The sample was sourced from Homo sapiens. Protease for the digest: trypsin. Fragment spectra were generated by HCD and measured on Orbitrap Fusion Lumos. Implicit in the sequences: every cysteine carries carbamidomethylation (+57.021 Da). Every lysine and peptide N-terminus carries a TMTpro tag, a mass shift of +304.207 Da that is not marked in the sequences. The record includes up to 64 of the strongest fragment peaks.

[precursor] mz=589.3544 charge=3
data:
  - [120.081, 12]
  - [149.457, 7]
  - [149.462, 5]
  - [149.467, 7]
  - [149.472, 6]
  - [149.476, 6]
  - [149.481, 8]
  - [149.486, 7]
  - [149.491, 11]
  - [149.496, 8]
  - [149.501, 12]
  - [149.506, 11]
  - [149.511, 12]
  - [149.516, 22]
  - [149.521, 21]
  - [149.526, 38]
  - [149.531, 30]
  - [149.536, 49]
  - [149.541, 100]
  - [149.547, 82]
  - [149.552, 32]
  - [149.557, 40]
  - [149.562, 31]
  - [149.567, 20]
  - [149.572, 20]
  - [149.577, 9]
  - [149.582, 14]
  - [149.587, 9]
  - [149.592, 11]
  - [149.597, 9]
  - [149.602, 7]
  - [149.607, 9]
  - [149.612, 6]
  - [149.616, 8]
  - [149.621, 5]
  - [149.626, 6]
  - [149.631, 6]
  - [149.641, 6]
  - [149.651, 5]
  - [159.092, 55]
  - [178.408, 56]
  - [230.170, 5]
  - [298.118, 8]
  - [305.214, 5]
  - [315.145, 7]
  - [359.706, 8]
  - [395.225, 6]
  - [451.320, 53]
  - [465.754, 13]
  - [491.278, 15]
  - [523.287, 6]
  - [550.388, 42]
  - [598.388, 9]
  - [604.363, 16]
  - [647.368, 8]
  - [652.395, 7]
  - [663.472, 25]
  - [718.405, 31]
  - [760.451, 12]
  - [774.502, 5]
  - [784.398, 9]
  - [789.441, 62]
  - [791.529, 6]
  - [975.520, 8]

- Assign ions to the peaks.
  159.092 (immonium W), 305.214 (whole tag), 451.320 (y1+), 491.278 (b2+), 550.388 (y2+), 604.363 (b3+), 663.472 (y3+), 718.405 (b4+), 774.502 (y4-NH3+), 789.441 (b5+), 791.529 (y4+), 975.520 (b6+)

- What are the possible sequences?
  1) DALNAWQLVK [99%]

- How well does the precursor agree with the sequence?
  From the calculated m/z, 589.3534, an error of +1.7 ppm follows.

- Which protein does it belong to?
  Bifunctional purine biosynthesis protein ATIC (ATIC, P31939), residues 242 to 251.

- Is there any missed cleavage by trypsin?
  Count: 0.

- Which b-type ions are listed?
  b2, b3, b4, b5 and b6.